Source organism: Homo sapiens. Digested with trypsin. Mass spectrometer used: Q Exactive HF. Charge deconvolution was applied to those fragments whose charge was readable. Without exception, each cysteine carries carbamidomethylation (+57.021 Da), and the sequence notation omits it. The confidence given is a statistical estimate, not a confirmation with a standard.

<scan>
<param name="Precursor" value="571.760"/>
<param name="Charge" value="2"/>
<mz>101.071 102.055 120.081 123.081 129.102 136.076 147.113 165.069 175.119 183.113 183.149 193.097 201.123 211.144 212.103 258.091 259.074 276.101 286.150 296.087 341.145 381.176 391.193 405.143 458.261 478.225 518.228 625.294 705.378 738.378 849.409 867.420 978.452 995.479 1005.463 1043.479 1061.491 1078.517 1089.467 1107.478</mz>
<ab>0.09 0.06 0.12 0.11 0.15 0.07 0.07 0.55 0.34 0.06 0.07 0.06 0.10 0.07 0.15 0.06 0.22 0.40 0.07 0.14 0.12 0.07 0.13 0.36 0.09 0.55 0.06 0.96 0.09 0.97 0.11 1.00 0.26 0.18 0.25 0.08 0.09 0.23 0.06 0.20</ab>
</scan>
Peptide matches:
1. M[+15.9949]QELFSSER 99%
Elemental formula: C47H75N13O18S
Share of listed intensity explained: 71%
Cleavages seen: 7 of 8
Species: Homo sapiens
Measured neutral mass: 1141.505 Da
Termini: one end was not made by the enzyme
Order not shown by the fragments: S7-E8
Annotation:
y1	175.119
y3	391.193
y4	478.225
y5	625.294
y6	738.378
y7	867.420
y8	995.479
b2	276.101
b3	405.143
b4	518.228
y2-H2O	286.150
y7-H2O	849.409
y8-NH3	978.452
b2-CH4SO	212.103
b2-H2O	258.091
b2-NH3	259.074
b3-CH4SO	341.145
imm. Q	101.071
imm. E	102.055
imm. F	120.081